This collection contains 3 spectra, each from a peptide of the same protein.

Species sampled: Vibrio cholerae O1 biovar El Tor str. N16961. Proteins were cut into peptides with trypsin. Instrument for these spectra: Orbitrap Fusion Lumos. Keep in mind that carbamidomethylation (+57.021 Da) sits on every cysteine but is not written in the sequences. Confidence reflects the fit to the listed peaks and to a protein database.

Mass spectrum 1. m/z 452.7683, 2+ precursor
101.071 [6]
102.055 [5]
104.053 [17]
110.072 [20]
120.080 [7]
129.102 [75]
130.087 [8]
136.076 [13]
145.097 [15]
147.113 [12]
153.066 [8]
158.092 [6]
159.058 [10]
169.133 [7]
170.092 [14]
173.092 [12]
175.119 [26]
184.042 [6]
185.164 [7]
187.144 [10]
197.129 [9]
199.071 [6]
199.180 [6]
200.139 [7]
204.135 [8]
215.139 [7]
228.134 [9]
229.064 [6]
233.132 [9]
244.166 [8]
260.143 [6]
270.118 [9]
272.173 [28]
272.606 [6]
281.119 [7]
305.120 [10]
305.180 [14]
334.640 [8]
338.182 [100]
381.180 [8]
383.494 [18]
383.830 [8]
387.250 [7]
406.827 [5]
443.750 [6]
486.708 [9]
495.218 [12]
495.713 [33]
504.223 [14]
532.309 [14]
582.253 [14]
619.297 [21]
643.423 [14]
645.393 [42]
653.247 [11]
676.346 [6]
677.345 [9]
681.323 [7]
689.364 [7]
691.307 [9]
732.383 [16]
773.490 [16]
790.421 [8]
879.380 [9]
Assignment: MKINITGK
Probability correct: 0.99
Alternatives: none
Identified fragments: {"immonium M": 104.053, "y1-H2O": 129.102, "y1-NH3": 130.087, "y1": 147.113, "y2": 204.135, "b2": 260.143, "y3": 305.180, "y7++": 387.250, "y5": 532.309, "y6": 645.393, "y7": 773.490}

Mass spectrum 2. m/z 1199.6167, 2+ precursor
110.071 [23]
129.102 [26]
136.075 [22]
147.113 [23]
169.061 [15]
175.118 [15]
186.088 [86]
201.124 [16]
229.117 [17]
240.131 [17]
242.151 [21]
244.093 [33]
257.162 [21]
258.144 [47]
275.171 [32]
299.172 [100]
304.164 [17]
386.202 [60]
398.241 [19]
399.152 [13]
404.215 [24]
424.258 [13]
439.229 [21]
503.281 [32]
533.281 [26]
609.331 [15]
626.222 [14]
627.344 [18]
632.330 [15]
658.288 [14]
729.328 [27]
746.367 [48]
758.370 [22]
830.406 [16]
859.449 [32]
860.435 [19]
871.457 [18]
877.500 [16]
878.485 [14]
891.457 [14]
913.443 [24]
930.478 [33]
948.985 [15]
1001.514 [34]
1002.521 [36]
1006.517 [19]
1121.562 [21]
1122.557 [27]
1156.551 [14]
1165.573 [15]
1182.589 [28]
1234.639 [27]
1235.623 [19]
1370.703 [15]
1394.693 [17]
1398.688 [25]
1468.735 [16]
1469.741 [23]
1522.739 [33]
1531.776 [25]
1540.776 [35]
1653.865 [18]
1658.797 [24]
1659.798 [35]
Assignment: GQLVASAIHEDLYAAINEVEQK
Probability correct: 0.99
Alternatives: none
Identified fragments: {"immonium H": 110.071, "y1-H2O": 129.102, "immonium Y": 136.075, "y1": 147.113, "b2-NH3": 169.061, "b2": 186.088, "internal DL-CO": 201.124, "internal DL": 229.117, "internal QL": 242.151, "internal NE": 244.093, "y2-H2O": 257.162, "y2-NH3": 258.144, "y2": 275.171, "b3": 299.172, "y3-H2O": 386.202, "b4": 398.241, "y3": 404.215, "y4": 503.281, "b7-H2O": 609.331, "b7": 627.344, "y5": 632.330, "y6-NH3": 729.328, "y6": 746.367, "y7": 859.449, "b9": 877.500, "y16-NH3++": 913.443, "y8": 930.478, "y9": 1001.514, "y9 M+1": 1002.521, "b10": 1006.517, "b11": 1121.562, "b11 M+1": 1122.557, "b12": 1234.639, "b14": 1468.735, "b14 M+1": 1469.741, "b15-NH3": 1522.739, "y14": 1658.797, "y14 M+1": 1659.798}

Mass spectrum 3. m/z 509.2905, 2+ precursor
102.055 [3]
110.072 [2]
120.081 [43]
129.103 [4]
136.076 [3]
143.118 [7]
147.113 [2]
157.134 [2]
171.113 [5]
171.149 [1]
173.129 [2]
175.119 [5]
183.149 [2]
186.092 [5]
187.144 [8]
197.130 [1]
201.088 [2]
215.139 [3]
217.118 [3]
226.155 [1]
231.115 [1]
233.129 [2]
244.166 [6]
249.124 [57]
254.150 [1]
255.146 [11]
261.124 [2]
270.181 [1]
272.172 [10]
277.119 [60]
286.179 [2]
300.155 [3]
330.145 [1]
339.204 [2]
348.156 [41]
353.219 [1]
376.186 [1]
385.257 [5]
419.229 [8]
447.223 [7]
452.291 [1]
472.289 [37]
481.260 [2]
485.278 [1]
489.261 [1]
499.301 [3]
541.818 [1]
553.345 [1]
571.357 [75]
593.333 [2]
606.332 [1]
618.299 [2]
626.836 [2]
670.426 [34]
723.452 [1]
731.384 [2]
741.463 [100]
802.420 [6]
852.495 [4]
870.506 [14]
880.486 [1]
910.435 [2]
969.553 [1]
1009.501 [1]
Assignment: FEAVVSIPR
Probability correct: 0.99
Alternatives: none
Identified fragments: {"immonium E": 102.055, "immonium F": 120.081, "internal AV-CO": 143.118, "internal AV": 171.113, "y1": 175.119, "internal EA": 201.088, "a2": 249.124, "y2-NH3": 255.146, "internal AVV": 270.181, "y2": 272.172, "b2": 277.119, "y5++": 286.179, "internal EAV": 300.155, "b3-H2O": 330.145, "b3": 348.156, "y3": 385.257, "a4": 419.229, "b4": 447.223, "y4": 472.289, "y5-H2O": 553.345, "y5": 571.357, "y6": 670.426, "y7-H2O": 723.452, "y7": 741.463, "y8-H2O": 852.495, "y8": 870.506}

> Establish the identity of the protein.
Sigma-54 modulation protein, putative (VC_0706, Q9KU23).

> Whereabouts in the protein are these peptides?
MKINITGK (1-8), FEAVVSIPR (51-59), GQLVASAIHEDLYAAINEVEQK (60-81).

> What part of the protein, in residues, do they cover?
Out of 108 residues, 39; that is 36%.